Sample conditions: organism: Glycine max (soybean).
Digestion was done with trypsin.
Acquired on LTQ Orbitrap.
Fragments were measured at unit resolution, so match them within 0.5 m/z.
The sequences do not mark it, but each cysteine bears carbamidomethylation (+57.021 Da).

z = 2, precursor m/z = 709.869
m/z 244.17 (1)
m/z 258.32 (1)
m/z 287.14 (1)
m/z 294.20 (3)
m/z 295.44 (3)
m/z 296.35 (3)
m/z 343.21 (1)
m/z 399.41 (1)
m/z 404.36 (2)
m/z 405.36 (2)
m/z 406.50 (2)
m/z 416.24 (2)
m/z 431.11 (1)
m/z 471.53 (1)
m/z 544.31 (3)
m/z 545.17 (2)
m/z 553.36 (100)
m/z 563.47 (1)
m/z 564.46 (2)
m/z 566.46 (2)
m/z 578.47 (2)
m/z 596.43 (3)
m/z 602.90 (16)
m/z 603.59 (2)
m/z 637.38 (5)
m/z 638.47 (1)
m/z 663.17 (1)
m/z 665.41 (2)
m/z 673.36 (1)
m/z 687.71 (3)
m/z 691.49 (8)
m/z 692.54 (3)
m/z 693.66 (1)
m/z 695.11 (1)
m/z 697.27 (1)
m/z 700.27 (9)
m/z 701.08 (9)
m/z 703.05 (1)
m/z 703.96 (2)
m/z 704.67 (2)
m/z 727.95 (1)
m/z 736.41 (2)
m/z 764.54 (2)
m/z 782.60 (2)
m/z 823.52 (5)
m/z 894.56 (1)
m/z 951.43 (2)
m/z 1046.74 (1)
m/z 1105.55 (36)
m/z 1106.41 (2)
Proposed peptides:
  LTVPGGASVACSTAK [99%]
Calculated monoisotopic mass: 1417.7235 Da
Backbone bonds with an ion: 5 of 14
Observed mass: 1417.723 Da
Order taken from the database: L1-T2, P4-A7, S8-V9, A10-C11, S12-K15
Explained peaks: 406.50 is y4 | 544.31 is y12-H2O(2+) | 553.36 is y12(2+) | 596.43 is b7 | 602.90 is y13(2+) | 637.38 is y6 | 638.47 is y6 iso1 | 764.54 is b9-H2O | 782.60 is b9 | 823.52 is y8 | 1105.55 is y12 | 1106.41 is y12 iso1